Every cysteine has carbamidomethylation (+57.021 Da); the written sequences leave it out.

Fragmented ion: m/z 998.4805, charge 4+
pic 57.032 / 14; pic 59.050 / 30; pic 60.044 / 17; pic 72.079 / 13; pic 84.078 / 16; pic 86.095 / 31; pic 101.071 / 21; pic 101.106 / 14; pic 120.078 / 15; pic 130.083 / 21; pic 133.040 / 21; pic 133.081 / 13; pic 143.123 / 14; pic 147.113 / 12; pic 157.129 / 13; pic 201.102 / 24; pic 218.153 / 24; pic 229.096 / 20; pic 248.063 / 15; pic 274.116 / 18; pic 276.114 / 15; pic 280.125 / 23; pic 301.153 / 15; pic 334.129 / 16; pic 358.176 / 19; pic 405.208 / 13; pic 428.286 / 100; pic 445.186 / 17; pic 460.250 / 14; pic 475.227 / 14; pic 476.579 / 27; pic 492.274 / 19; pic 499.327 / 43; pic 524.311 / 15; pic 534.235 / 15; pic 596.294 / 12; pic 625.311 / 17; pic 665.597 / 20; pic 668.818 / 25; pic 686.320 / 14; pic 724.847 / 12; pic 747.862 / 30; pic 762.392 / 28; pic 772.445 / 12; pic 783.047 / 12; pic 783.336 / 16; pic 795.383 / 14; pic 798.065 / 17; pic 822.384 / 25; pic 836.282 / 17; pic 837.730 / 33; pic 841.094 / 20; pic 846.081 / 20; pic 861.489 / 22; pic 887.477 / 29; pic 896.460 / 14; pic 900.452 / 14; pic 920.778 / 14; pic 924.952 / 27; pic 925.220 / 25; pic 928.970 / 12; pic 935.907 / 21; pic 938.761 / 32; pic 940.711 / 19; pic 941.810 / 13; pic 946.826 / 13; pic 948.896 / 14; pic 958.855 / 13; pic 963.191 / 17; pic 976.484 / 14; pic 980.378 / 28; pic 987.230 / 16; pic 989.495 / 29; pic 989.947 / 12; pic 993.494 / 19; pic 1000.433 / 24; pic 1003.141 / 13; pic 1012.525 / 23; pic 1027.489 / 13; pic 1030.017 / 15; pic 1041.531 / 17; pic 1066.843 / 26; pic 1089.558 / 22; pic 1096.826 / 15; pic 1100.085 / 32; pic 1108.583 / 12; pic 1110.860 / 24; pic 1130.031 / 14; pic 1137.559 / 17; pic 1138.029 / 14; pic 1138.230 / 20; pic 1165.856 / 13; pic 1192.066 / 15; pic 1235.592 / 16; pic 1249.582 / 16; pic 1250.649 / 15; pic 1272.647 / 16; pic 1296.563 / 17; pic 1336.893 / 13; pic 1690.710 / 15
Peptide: DAPMFVVGVNEHEYKPELDIVSNASCTTN(+0.98)CLAPLAK [fairly confident, 85%]
Mods: deamidation on N29
Molecular formula: C173H272N44O58S3
Monoisotopic mass: 3989.8849 Da
Precursor error: +2.0 ppm
Explained intensity: 24%
Source protein: Glyceraldehyde-3-phosphate dehydrogenase (L484_006727, W9RTC6)
Location: 132-167
Measured neutral mass: 3989.893 Da
Residues whose order the peaks leave open: D1-V6, V7-K15, P16-V21, N23-A24, C30-L31, P33-L34
Fragment matches:
  147.113 y1
  218.153 y2
  428.286 y4
  499.327 y5
  772.445 y7
  887.477 y8
  1089.558 y10
  1249.582 y11
  625.311 y11²⁺
  668.818 y12²⁺
  1138.029 y21²⁺
  1110.860 y30³⁺
  1192.066 b21²⁺
  1235.592 b22²⁺
  60.044 imm(S)
  72.079 imm(V)
  86.095 imm(L/I)
  101.106 imm(K)
  120.078 imm(F)

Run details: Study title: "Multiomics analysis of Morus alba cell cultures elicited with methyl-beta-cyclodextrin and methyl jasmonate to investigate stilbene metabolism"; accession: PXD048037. Sample origin: Morus alba. Sample details: material: suspension culture cells; extract: total protein, phenol extraction, tryptic digest; treatment: control (unelicited); time: 72 h. The protease here was trypsin. Acquisition details: instrument 6550 iFunnel Q-TOF LC/MS, fragmentation CID.